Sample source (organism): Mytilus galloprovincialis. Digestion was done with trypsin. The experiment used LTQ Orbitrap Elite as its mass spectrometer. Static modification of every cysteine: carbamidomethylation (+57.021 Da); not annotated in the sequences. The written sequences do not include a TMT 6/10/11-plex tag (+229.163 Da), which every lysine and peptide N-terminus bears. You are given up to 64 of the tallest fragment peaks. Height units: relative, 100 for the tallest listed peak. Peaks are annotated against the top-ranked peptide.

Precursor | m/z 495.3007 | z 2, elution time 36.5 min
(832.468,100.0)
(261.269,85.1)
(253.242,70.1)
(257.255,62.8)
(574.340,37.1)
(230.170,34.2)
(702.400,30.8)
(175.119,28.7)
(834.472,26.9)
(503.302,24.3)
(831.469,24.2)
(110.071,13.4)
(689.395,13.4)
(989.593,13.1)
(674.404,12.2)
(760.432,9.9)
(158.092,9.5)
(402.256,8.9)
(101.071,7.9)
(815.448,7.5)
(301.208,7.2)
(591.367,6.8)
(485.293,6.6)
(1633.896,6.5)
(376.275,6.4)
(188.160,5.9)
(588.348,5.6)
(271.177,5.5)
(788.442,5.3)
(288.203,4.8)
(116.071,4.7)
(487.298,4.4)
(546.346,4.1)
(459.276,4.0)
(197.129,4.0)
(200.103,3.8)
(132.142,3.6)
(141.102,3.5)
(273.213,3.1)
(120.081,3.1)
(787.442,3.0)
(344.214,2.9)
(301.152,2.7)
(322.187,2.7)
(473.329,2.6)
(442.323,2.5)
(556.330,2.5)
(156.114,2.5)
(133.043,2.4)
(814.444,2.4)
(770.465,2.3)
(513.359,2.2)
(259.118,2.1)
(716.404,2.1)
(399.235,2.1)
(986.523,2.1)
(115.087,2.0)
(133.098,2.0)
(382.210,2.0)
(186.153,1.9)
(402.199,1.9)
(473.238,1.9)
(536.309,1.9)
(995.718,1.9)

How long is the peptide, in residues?
7 residues in total.

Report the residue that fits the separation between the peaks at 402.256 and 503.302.
gap=101.046; residue=threonine (T); residue mass=101.048

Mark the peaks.
m/z 175.119: y1 +R
m/z 288.203: y2 +I
m/z 487.298: y4 +AQ
m/z 588.348: y5 +T
m/z 689.395: y6 +T
m/z 301.208: b1 +A
m/z 402.256: b2 +T
m/z 503.302: b3 +T
m/z 574.340: b4 +A
m/z 702.400: b5 +Q
m/z 158.092: y1-NH3
m/z 271.177: y2-NH3
m/z 399.235: y3-NH3
m/z 485.293: b3-H2O
m/z 556.330: b4-H2O
m/z 273.213: a1
m/z 546.346: a4
m/z 674.404: a5
m/z 989.593: p
m/z 301.152: int. TAQ
m/z 402.199: int. TTAQ
m/z 101.071: imm Q
m/z 230.170: intact tag

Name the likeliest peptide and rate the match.
ATTAQIR
Reliability: 0.99
Next best: none

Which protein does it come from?
non-specific serine/threonine protein kinase (MGAL_10B087898, A0A8B6FYR4), residues 258 to 264.